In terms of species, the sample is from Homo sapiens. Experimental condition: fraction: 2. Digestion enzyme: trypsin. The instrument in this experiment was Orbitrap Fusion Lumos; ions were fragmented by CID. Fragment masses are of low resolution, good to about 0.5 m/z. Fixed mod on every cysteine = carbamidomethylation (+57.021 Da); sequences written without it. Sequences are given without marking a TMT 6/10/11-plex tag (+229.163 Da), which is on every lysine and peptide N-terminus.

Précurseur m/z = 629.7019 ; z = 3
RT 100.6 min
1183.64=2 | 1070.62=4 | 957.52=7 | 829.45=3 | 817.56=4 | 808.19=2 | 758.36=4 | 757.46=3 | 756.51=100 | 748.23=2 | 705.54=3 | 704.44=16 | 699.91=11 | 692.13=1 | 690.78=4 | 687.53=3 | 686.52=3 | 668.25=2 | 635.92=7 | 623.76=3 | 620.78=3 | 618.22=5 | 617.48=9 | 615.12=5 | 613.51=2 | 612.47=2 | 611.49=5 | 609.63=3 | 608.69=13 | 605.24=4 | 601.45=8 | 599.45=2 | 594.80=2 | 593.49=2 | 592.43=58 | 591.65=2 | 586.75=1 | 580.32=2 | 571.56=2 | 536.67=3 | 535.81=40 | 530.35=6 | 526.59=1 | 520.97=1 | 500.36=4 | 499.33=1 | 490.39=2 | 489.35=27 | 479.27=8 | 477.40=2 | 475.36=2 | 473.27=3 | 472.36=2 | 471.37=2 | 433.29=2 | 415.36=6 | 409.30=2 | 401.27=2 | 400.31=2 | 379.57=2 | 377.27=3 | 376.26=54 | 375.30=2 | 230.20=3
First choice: AAEQEAQLLSQLK [very strong, 99%]
PTMs: only the fixed ones; Formula: C77[13C]8H145N19[15N]2O26; Calculated mass: 1886.0879 Da; Mass error: -2.1 ppm; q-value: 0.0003; Source protein: Serine/threonine-protein kinase Nek4 (NEK4, P51957); Position in protein: 49-61; Organism: Homo sapiens; Precursor neutral mass: 1886.084 Da; Stretches of unproven order: A1-E5
Annotation:
1183.64=2 = b9 | 1070.62=4 = b8 | 957.52=7 = b7 | 829.45=3 = b6 | 817.56=4 = y5 | 808.19=2 = ? | 758.36=4 = b5 | 757.46=3 = ? | 756.51=100 = b12(2+) | 748.23=2 = ? | 705.54=3 = y4 iso1 | 704.44=16 = y4 | 699.91=11 = b11(2+) | 692.13=1 = ? | 690.78=4 = ? | 687.53=3 = ? | 686.52=3 = y4-H2O | 668.25=2 = ? | 635.92=7 = b10(2+) | 623.76=3 = ? | 620.78=3 = ? | 618.22=5 = ? | 617.48=9 = y3 | 615.12=5 = ? | 613.51=2 = ? | 612.47=2 = ? | 611.49=5 = ? | 609.63=3 = ? | 608.69=13 = ? | 605.24=4 = ? | 601.45=8 = ? | 599.45=2 = y3-H2O | 594.80=2 = ? | 593.49=2 = ? | 592.43=58 = b9(2+) | 591.65=2 = ? | 586.75=1 = ? | 580.32=2 = ? | 571.56=2 = ? | 536.67=3 = ? | 535.81=40 = b8(2+) | 530.35=6 = ? | 526.59=1 = ? | 520.97=1 = ? | 500.36=4 = ? | 499.33=1 = ? | 490.39=2 = y2 iso1 | 489.35=27 = y2 | 479.27=8 = b7(2+) | 477.40=2 = ? | 475.36=2 = ? | 473.27=3 = a3 | 472.36=2 = ? | 471.37=2 = ? | 433.29=2 = ? | 415.36=6 = b6(2+) | 409.30=2 = ? | 401.27=2 = ? | 400.31=2 = ? | 379.57=2 = ? | 377.27=3 = y1 iso1 | 376.26=54 = y1 | 375.30=2 = ? | 230.20=3 = ?